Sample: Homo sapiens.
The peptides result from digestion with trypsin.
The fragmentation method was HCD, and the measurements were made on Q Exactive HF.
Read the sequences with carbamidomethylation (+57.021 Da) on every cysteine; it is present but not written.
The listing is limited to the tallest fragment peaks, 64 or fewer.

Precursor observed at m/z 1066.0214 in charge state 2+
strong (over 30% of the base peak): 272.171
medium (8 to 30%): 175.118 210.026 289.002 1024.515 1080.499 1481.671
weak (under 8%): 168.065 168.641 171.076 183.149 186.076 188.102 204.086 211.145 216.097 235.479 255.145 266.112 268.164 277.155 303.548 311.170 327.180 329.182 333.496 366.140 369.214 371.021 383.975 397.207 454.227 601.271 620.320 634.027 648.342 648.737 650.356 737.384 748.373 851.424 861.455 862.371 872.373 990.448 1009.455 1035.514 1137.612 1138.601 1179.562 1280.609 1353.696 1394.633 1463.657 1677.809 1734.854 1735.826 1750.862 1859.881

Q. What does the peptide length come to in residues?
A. Peptide length = 21 residues.

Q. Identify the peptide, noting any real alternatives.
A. PLGEGPVSNTVAFSTESADPR [near certain]

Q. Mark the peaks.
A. y1 at 175.118, a2 at 183.149, int NT-CO at 188.102, b2 at 211.145, int NT at 216.097, y2-NH3 at 255.145, b3 at 268.164, y2 at 272.171, a4 at 369.214, b4 at 397.207, b5 at 454.227, b7 at 650.356, b8 at 737.384, b9 at 851.424, y9 at 1009.455, y10 at 1080.499, y11 at 1179.562, y12 at 1280.609, y13 at 1394.633, y14-H2O at 1463.657, y14 at 1481.671, y16 at 1677.809, y17 at 1734.854, b19 at 1859.881

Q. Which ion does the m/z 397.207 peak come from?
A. Ion b4 is the peak at m/z 397.207: the first 4 residues (PLGE), charge 1+.